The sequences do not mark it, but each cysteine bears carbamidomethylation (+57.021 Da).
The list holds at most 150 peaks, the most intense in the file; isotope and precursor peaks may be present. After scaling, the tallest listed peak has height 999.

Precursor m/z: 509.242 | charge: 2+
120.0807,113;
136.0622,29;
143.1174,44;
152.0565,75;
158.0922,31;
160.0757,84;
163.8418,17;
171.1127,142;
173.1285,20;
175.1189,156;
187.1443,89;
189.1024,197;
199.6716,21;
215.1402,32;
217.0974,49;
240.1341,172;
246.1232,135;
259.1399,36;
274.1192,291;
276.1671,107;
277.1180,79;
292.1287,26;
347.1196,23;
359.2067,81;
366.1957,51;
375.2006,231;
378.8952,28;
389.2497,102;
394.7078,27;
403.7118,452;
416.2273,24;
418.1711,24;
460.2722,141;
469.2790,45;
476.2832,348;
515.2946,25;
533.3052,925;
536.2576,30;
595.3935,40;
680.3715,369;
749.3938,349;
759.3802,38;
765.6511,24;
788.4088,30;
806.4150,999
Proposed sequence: LGS[Phospho]FGSITR (prob. 0.99)
Formula: C41H69N12O16P; Cleavages seen: 7 of 8; Protein: Filamin-C (FLNC, Q14315); Measured neutral mass: 1016.469 Da
Peak assignments:
| m/z | ion |
|---|---|
| 120.0807 | imm(F) |
| 143.1174 | a2 |
| 158.0922 | y1-NH3 |
| 171.1127 | b2 |
| 175.1189 | y1 |
| 187.1443 | int. IT-CO |
| 215.1402 | int. IT |
| 240.1341 | b3-H3PO4 |
| 259.1399 | y2-NH3 |
| 274.1192 | int. FGS-H2O |
| 276.1671 | y2 |
| 292.1287 | int. FGS |
| 375.2006 | y7-H3PO4^2+ |
| 389.2497 | y3 |
| 403.7118 | y8-H3PO4^2+ |
| 476.2832 | y4 |
| 515.2946 | y5-H2O |
| 533.3052 | y5 |
| 680.3715 | y6 |
| 749.3938 | y7-H3PO4 |
| 806.4150 | y8-H3PO4 |

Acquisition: Taxonomy: Homo sapiens. Conditions of this sample: strain: Nalm-6; material: leukaemia cells isolated from co-culture; health: acute lymphoblastic leukaemia; medium: RPMI 1640 with 10% FBS; extract: phosphopeptides (TiO2 enrichment). The peptides come from proteins digested with trypsin. Spectra were acquired on Q Exactive.